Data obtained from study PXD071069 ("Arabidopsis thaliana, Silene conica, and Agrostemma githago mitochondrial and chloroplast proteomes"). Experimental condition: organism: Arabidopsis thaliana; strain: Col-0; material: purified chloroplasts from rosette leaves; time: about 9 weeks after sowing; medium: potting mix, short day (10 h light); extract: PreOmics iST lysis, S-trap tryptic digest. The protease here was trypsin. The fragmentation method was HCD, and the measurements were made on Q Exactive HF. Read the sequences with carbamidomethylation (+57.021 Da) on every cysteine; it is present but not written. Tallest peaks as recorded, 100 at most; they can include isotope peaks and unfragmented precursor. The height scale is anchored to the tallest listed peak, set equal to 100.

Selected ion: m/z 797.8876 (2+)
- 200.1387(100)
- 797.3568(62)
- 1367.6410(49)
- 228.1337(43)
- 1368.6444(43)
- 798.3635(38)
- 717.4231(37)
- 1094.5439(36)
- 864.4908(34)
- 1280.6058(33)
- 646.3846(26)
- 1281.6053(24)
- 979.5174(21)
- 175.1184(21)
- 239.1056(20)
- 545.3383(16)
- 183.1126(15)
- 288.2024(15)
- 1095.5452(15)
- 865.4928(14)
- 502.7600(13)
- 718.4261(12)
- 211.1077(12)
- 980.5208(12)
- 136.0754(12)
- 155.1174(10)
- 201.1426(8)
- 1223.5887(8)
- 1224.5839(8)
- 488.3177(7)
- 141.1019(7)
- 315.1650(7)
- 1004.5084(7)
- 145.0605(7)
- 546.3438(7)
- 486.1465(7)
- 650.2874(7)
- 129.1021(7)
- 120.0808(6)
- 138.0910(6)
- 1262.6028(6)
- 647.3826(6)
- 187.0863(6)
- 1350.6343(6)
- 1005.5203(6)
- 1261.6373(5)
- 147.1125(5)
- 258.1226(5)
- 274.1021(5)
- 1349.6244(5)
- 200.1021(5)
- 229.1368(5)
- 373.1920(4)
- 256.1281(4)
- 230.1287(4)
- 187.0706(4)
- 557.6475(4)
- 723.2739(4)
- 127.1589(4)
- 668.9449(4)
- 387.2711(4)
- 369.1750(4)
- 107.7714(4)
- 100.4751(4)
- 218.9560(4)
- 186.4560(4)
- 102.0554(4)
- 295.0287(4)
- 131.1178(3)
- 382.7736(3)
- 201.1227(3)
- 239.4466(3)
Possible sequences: {"NLSGEDDFATGTVLR": 0.99}
Mods: none; Formula: C67H107N19O26; Precursor error: -1.8 ppm; Explained intensity: 70%; Bond coverage: 13 of 14; Neutral mass: 1593.761 Da; Order taken from the database: N1-L2
Annotated peaks: 102.0554 [E immonium], 120.0808 [F immonium], 145.0605 [internal SG], 175.1184 [y1+], 183.1126 [internal LS-H2O], 187.0706 [internal GE], 200.1387 [a2+], 201.1227 [internal LS], 201.1426 [a2+ isotope], 211.1077 [b2-NH3+], 228.1337 [b2+], 229.1368 [b2+ isotope], 274.1021 [internal SGE], 288.2024 [y2+], 315.1650 [b3+], 387.2711 [y3+], 488.3177 [y4+], 545.3383 [y5+], 546.3438 [y5+ isotope], 646.3846 [y6+], 647.3826 [y6+ isotope], 717.4231 [y7+], 718.4261 [y7+ isotope], 864.4908 [y8+], 865.4928 [y8+ isotope], 979.5174 [y9+], 980.5208 [y9+ isotope], 1094.5439 [y10+], 1095.5452 [y10+ isotope], 1223.5887 [y11+], 1224.5839 [y11+ isotope], 1262.6028 [y12-H2O+], 1280.6058 [y12+], 1281.6053 [y12+ isotope], 1349.6244 [y13-H2O+], 1350.6343 [y13-H2O+ isotope], 1367.6410 [y13+], 1368.6444 [y13+ isotope]